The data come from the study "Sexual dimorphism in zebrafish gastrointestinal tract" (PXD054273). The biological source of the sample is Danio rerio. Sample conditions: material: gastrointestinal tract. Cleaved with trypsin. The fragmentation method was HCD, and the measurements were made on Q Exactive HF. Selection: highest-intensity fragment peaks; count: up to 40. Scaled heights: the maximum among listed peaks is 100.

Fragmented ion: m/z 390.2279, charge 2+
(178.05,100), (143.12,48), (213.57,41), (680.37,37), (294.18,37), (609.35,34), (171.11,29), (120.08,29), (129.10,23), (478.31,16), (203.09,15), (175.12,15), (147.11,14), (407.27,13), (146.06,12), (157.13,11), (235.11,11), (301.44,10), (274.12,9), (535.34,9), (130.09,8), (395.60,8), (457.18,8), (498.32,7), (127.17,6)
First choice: VAMAIFK
ID confidence: 99%
Modifications: none
Calculated mass: 778.4411 Da
Matched intensity: 50%
Backbone bonds with an ion: 5 of 6
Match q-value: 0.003
From protein: Acyl-CoA dehydrogenase family member 11 (acad11, Q7ZVN9)
Order not shown by the fragments: V1-A2
Marked peaks:
(178.05,100) "?", (143.12,48) "a2", (213.57,41) "?", (680.37,37) "?", (294.18,37) "y2", (609.35,34) "y5", (171.11,29) "b2", (120.08,29) "imm. F", (129.10,23) "y1-H2O", (478.31,16) "y4", (203.09,15) "internal AM", (175.12,15) "?", (147.11,14) "y1", (407.27,13) "y3", (146.06,12) "?", (157.13,11) "?", (235.11,11) "?", (301.44,10) "?", (274.12,9) "internal AMA", (535.34,9) "?", (130.09,8) "y1-NH3", (395.60,8) "?", (457.18,8) "?", (498.32,7) "?", (127.17,6) "?"